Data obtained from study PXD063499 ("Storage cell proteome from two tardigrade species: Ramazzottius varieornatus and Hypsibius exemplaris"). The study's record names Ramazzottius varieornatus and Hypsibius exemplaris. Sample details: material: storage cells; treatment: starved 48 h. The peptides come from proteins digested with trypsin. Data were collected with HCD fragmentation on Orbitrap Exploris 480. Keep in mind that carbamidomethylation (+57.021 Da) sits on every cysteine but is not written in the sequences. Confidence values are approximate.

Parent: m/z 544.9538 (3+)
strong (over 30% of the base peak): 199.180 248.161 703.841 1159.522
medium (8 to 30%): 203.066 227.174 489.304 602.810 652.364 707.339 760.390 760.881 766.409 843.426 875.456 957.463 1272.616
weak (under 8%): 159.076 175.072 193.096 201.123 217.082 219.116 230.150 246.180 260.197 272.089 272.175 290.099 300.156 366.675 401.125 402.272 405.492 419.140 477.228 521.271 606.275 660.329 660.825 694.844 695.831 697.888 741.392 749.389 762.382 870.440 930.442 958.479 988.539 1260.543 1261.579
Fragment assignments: 248.16 [y2+], 477.23 [y4+], 606.28 [y5+], 762.38 [y6+], 875.46 [y7+], 988.54 [y8+], 602.81 [y10++], 660.33 [y11++], 703.84 [y12++], 760.39 [y13++], 227.17 [b2+], 230.15 [y2-H2O+], 694.84 [y12-H2O++], 199.18 [a2+], 175.07 [int(SD-CO)], 201.12 [int(IS)], 203.07 [int(SD)], 217.08 [int(SE)], 272.09 [int(SDS-H2O)], 290.10 [int(SDS)], 419.14 [int(SDSE)]
Proposed peptide: IISDSEILRENDTK (confident, 99%)
Modified residues: none
Elemental formula: C68H117N19O27
Calculated monoisotopic mass: 1631.8366 Da
Intensity explained: 62%
Organism: Ramazzottius varieornatus
Measured neutral mass: 1631.840 Da
Order taken from the database: S5-E6, N11-D12, T13-K14